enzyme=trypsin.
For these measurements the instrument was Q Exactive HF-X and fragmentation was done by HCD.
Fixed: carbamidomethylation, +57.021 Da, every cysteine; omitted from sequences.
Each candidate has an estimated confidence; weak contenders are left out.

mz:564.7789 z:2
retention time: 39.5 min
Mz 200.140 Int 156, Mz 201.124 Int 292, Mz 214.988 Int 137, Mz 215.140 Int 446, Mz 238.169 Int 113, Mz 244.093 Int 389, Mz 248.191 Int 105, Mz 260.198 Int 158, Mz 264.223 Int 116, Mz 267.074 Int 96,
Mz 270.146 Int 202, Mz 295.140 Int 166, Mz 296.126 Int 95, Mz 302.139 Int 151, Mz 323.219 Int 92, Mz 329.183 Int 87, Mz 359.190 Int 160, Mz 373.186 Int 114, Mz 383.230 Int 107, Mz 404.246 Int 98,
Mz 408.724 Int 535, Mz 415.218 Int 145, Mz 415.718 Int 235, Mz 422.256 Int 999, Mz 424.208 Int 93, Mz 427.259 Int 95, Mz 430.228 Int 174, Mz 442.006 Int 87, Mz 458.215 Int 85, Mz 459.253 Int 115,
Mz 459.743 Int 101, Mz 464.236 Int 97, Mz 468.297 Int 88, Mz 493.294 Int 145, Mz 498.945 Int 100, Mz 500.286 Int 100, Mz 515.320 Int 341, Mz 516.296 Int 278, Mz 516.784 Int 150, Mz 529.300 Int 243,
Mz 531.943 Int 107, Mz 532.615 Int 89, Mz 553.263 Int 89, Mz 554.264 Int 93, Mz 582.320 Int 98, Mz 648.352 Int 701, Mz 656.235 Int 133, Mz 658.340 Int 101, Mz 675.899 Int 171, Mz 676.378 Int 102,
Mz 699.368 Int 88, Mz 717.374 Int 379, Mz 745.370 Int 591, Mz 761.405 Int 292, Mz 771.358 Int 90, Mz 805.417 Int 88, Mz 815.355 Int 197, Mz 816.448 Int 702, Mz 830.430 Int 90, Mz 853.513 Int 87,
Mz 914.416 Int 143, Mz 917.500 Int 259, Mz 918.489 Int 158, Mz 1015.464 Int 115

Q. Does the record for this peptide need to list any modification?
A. Yes, the following: phosphorylation on S4 and a SILAC label on K10.

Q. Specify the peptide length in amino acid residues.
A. Length: 10 residues.

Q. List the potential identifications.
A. LTVS(+79.97)PEPSSK(+4.03)
Estimated confidence: very high
Close rivals: none

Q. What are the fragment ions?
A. 201.124 (int TV); 215.140 (b2); 238.169 (y2); 267.074 (int VS(+79.97)); 359.190 (y7-98^2); 383.230 (b4-98); 404.246 (y4-18); 408.724 (y8-98^2); 422.256 (y4); 459.253 (y9-98^2); 648.352 (y6); 717.374 (y7-98); 815.355 (y7); 816.448 (y8-98); 914.416 (y8); 917.500 (y9-98); 1015.464 (y9)

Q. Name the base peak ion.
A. m/z 422.256 represents y4, namely the last 4 residues (PSSK), charge 1+.